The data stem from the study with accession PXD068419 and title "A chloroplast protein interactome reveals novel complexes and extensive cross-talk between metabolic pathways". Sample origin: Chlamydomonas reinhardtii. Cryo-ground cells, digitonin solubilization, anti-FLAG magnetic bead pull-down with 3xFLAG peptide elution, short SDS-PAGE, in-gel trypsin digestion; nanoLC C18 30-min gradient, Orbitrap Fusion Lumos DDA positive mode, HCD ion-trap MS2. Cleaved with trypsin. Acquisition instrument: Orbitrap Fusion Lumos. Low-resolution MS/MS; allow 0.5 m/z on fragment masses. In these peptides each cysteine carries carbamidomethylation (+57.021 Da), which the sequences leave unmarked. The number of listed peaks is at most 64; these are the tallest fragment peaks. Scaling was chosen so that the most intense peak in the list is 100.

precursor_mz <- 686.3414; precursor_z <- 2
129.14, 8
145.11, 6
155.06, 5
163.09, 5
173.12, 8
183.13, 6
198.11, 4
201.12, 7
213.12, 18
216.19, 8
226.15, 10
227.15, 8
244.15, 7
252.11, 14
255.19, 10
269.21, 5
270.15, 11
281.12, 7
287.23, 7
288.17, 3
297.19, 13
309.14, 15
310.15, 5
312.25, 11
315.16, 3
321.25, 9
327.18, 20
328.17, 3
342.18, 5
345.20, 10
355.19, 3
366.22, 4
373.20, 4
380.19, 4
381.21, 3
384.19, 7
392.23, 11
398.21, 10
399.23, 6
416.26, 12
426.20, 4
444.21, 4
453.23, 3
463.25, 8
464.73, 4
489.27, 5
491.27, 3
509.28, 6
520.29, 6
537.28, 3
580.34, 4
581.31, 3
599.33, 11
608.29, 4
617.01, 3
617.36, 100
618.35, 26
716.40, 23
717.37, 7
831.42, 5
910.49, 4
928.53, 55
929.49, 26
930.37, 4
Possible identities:
1) EASGVPDVPGAASSK | firm, 99%
Formula: C57H94N16O23
Calculated mass: 1370.6678 Da
Precursor error: +0.3 ppm
Share of listed intensity explained: 64%
Cleavages seen: 11 of 14
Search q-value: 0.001
Order not shown by the fragments: E1-A2, S13-K15
Assignments:
321.25	y3 +SSK
392.23	y4 +A
463.25	y5 +A
520.29	y6 +G
617.36	y7 +P
309.14	y7++
716.40	y8 +V
831.42	y9 +D
928.53	y10 +P
464.73	y10++
201.12	b2 +EA
288.17	b3 +S
345.20	b4 +G
444.21	b5 +V
129.14	y1-H2O
216.19	y2-H2O
599.33	y7-H2O
910.49	y10-H2O
183.13	b2-H2O
270.15	b3-H2O
327.18	b4-H2O
426.20	b5-H2O
173.12	a2
416.26	a5 or y9++
618.35	y7 13C
717.37	y8 13C
929.49	y10 13C